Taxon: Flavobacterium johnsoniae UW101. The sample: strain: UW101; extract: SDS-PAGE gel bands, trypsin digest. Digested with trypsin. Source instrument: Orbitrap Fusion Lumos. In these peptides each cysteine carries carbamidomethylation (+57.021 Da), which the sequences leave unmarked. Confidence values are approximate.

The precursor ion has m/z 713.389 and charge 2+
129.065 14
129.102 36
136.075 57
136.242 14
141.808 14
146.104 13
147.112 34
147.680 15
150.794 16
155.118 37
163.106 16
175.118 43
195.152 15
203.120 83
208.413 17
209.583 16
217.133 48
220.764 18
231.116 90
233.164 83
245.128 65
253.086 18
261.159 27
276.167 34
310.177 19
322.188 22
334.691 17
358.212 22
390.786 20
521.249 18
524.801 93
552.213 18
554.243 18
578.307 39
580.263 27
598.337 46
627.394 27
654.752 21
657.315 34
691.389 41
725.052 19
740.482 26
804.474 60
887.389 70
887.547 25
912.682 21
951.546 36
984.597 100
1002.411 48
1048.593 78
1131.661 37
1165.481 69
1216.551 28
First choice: VMFPFIIQM(ox)KR, probability 99%
Elemental formula: C67H108N16O14S2 | Calculated monoisotopic mass: 1424.7672 Da | Explained intensity: 43% | Bonds covered: 7 of 10 | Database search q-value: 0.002 | Source protein: Hemerythrin HHE cation binding domain protein (Fjoh_4057, A5FCK3) | Position in protein: 139-149 | Species: Flavobacterium johnsoniae | Stretches of unproven order: V1-M2, Q8-K10
Explained peaks: 175.118 = y1; 578.307 = y4; 691.389 = y5; 804.474 = y6; 951.546 = y7; 1048.593 = y8; 524.801 = y8++; 598.337 = y9++; 231.116 = b2; 627.394 = y5-CH4SO; 887.547 = y7-CH4SO; 984.597 = y8-CH4SO; 1131.661 = y9-CH4SO; 203.120 = a2; 358.212 = internal PFI